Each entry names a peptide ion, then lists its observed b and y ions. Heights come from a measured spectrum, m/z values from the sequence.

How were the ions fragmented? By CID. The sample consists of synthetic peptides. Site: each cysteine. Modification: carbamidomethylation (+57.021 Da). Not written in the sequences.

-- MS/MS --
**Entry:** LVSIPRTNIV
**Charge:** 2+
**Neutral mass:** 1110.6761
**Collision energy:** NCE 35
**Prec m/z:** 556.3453
m/z  intensidad  asignación
213.160  24.41  b2
231.170  1.17  y2
300.192  7.90  b3
333.719  0.02  b6++
345.213  0.26  y3
350.211  4.08  y6++
384.242  0.18  b7++
406.753  0.66  y7++
413.276  9.19  b4
441.264  5.29  b8++
446.261  0.43  y4
450.269  5.66  y8++
497.806  29.00  b9++
499.803  2.15  y9++
510.329  0.50  b5
602.362  1.49  y5
666.430  1.35  b6
699.415  100.00  y6
767.477  0.85  b7
812.499  7.16  y7
881.520  6.59  b8
899.531  91.02  y8
994.604  3.42  b9
998.599  0.74  y9

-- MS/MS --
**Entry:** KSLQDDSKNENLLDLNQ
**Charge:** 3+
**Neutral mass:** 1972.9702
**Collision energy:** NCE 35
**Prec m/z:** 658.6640
m/z  intensidad  asignación
216.134  0.18  b2
229.142  1.64  b4++
261.119  4.56  y2
329.218  0.30  b3
344.169  1.74  b6++
374.203  2.61  y3
387.685  0.02  b7++
451.733  0.97  b8++
457.277  2.13  b4
489.230  9.14  y4
508.754  0.33  b9++
572.304  6.13  b5
573.275  5.48  b10++
600.815  0.65  y10++
602.314  4.53  y5
630.297  7.66  b11++
644.331  1.38  y11++
686.839  25.49  b12++
687.331  25.49  b6
715.398  1.59  y6
743.381  64.99  b13++
759.358  0.20  y13++
774.363  1.33  b7
800.894  50.49  b14++
823.387  0.06  y14++
829.441  0.93  y7
857.436  79.98  b15++
902.458  0.34  b8
914.458  100.00  b16++
923.445  3.41  y16++
958.484  0.18  y8
1016.501  0.13  b9
1072.527  0.35  y9
1145.543  0.09  b10
1372.670  0.07  b12

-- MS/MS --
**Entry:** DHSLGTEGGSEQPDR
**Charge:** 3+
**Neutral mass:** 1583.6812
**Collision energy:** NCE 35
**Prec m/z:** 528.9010
m/z  intensidad  asignación
170.566  0.12  b3++
175.119  3.61  y1
194.103  3.74  y3++
227.108  0.07  b4++
253.093  4.15  b2
258.132  3.23  y4++
290.146  1.98  y2
306.143  0.70  b6++
322.654  4.87  y5++
340.125  1.02  b3
366.170  8.84  y6++
370.664  4.33  b7++
387.199  89.94  y3
394.680  7.57  y7++
399.175  4.84  b8++
423.191  18.10  y8++
427.686  7.29  b9++
453.209  7.99  b4
471.202  20.70  b10++
487.712  4.85  y9++
510.231  2.85  b5
515.257  42.33  y4
535.723  7.85  b11++
538.236  0.46  y10++
566.747  1.13  y11++
599.752  100.00  b12++
611.278  7.62  b6
623.289  0.39  y12++
644.300  17.31  y5
648.279  2.32  b13++
666.805  1.15  y13++
705.792  7.54  b14++
731.332  7.20  y6
735.334  0.10  y14++
740.321  22.64  b7
788.353  4.66  y7
797.342  7.80  b8
845.375  5.93  y8
854.364  8.93  b9
941.396  5.27  b10
974.417  0.25  y9
1070.438  2.87  b11
1198.497  1.46  b12

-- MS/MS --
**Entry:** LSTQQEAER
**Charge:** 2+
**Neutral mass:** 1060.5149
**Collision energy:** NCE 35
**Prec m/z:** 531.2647
m/z  intensidad  asignación
175.119  7.17  y1
201.123  7.59  b2
302.171  0.64  b3
304.162  12.41  y2
316.654  0.88  y5++
375.199  24.19  y3
380.683  4.81  y6++
430.230  10.63  b4
431.207  100.00  y7++
474.723  16.66  y8++
504.241  45.14  y4
558.288  8.15  b5
632.300  58.15  y5
687.331  5.46  b6
758.368  3.67  b7
760.358  18.71  y6
861.406  40.43  y7
887.411  5.69  b8
948.438  12.48  y8

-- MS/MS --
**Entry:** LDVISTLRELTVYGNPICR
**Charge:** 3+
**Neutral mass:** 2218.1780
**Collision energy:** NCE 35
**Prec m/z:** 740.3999
m/z  intensidad  asignación
224.620  0.07  y3++
229.118  1.42  b2
273.147  3.52  y4++
328.187  5.94  b3
330.168  2.84  y5++
335.150  11.66  y2
358.679  0.61  y6++
440.211  21.53  y7++
441.271  6.11  b4
448.234  3.25  y3
514.293  6.41  b9++
528.303  2.79  b5
540.269  5.97  y9++
545.286  56.93  y4
570.835  6.32  b10++
596.811  4.03  y10++
621.359  15.82  b11++
629.350  1.88  b6
659.329  40.11  y5
716.351  100.00  y6
742.435  0.16  b7
752.424  6.95  b13++
780.935  22.29  b14++
795.925  5.51  y13++
837.957  31.30  b15++
846.448  7.07  y14++
879.414  80.27  y7
886.483  2.10  b16++
889.965  26.73  y15++
898.536  3.91  b8
943.025  6.73  b17++
946.507  14.59  y16++
978.483  14.54  y8
996.041  6.23  y17++
1027.578  8.51  b9
1079.530  15.00  y9
1140.662  10.68  b10
1192.614  0.68  y10
1241.710  8.34  b11
1321.657  0.39  y11
1340.778  20.52  b12
1503.842  1.03  b13
1560.863  0.89  b14
1674.906  0.75  b15